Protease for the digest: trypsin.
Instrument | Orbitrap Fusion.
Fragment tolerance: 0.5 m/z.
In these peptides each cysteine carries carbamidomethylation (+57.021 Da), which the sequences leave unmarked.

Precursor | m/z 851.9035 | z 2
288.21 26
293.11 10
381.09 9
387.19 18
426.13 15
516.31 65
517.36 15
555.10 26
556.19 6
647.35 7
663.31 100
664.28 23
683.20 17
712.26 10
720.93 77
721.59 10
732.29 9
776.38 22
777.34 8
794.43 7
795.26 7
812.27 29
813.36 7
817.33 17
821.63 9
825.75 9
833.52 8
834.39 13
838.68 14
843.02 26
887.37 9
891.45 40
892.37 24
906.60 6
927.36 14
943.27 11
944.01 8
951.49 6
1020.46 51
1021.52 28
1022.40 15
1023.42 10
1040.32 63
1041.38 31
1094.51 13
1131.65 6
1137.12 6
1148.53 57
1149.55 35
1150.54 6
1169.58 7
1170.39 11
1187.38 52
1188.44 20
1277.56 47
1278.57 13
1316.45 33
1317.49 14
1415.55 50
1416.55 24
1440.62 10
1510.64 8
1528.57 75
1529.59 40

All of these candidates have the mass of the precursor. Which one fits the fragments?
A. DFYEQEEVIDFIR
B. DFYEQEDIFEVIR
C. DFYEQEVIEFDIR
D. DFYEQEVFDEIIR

B = DFYEQEDIFEVIR. Matched ions (b and y): 16 for A, 22 for B, 14 for C and 14 for D.

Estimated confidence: firm
Peak labels: y2 at 288.21 | y3 at 387.19 | y4 at 516.31 | y5 at 663.31 | y6 at 776.38 | y7 at 891.45 | y8 at 1020.46 | y9 at 1148.53 | y10 at 1277.56 | y11 at 1440.62 | y11^2 at 720.93 | y12^2 at 794.43 | b3 at 426.13 | b4 at 555.10 | b5 at 683.20 | b6 at 812.27 | b7 at 927.36 | b8 at 1040.32 | b9 at 1187.38 | b10 at 1316.45 | b11 at 1415.55 | b12 at 1528.57 | b6-NH3 at 795.26 | b9-H2O at 1169.58 | b9-NH3 at 1170.39 | b12-H2O at 1510.64 | precursor-H2O^2 at 843.02 | y4 isotope at 517.36 | b4 isotope at 556.19 | y5 isotope at 664.28 | y6 isotope at 777.34 | b6 isotope at 813.36 | y7 isotope at 892.37 | y8 isotope at 1021.52 | b8 isotope at 1041.38 | y9 isotope at 1149.55 | b9 isotope at 1188.44 | y10 isotope at 1278.57 | b10 isotope at 1317.49 | b11 isotope at 1416.55 | b12 isotope at 1529.59